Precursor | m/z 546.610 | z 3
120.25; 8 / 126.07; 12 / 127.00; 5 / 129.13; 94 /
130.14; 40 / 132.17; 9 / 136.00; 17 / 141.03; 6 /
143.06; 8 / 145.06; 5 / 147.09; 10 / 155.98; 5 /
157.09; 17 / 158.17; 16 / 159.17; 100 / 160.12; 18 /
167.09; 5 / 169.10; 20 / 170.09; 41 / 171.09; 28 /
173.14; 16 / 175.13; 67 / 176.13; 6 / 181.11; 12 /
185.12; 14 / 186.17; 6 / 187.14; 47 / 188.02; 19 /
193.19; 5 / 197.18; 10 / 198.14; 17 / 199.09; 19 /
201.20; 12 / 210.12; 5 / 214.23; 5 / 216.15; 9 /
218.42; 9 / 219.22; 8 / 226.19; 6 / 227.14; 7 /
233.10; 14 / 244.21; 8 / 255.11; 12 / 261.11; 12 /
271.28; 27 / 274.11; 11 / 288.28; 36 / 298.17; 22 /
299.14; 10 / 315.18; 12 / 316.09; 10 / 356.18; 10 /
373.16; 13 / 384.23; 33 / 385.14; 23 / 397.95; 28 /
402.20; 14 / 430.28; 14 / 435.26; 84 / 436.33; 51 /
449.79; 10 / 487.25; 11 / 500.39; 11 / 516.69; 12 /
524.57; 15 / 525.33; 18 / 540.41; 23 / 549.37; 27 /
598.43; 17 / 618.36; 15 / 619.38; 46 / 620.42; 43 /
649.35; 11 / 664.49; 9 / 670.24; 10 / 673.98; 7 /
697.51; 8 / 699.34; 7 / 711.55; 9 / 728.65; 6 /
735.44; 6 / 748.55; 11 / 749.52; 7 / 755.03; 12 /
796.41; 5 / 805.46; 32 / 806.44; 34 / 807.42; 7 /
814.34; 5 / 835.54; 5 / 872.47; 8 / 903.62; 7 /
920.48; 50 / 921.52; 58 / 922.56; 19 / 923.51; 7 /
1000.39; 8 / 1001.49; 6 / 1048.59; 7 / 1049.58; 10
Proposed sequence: SVTGGM[Oxidation]VSTAIVNETR
Estimated confidence: high, 90%
Other candidates: nothing close
PTMs: oxidation on M6 | Monoisotopic mass: 1636.8090 Da | Cleavages seen: 7 of 15
Peaks accounted for:
157.09	y1-18
159.17	a2
169.10	b2-18
175.13	y1
187.14	b2
288.28	b3
384.23	b5-18
402.20	b5
549.37	b6
618.36	y5
735.44	b8
903.62	y8

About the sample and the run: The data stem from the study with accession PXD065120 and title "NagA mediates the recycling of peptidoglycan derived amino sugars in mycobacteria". Sample from Mycolicibacterium smegmatis. The sample: material: whole cells; medium: Middlebrook 7H9; time: mid-exponential phase (OD600 0.8); genotype: wild type. Digested with trypsin. These spectra were measured on Orbitrap Fusion. Fragment tolerance: 0.5 m/z.